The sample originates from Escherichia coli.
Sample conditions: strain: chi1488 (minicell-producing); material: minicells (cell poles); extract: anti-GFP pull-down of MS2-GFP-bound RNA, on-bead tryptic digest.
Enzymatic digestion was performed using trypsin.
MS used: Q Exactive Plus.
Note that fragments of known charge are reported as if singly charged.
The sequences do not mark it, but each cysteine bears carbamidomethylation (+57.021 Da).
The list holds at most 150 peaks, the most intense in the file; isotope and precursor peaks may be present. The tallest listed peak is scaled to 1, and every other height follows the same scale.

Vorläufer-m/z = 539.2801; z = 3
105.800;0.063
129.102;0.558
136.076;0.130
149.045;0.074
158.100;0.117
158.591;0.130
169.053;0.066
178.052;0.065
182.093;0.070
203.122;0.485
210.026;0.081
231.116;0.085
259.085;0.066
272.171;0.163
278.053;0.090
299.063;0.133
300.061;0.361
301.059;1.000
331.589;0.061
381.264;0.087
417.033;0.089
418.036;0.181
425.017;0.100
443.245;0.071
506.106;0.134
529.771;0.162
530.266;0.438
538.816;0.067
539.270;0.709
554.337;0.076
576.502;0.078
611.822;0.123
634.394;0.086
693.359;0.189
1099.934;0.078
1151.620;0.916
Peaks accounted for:
m/z 1151.62: y10
m/z 611.82: y11(2+) +A
m/z 693.36: y12(2+) +Y
m/z 231.12: b2 +MV
m/z 129.10: y1-H2O
m/z 203.12: a2
m/z 136.08: imm Y
Match: MVYAPTQEHGKQVK
Certainty: 60%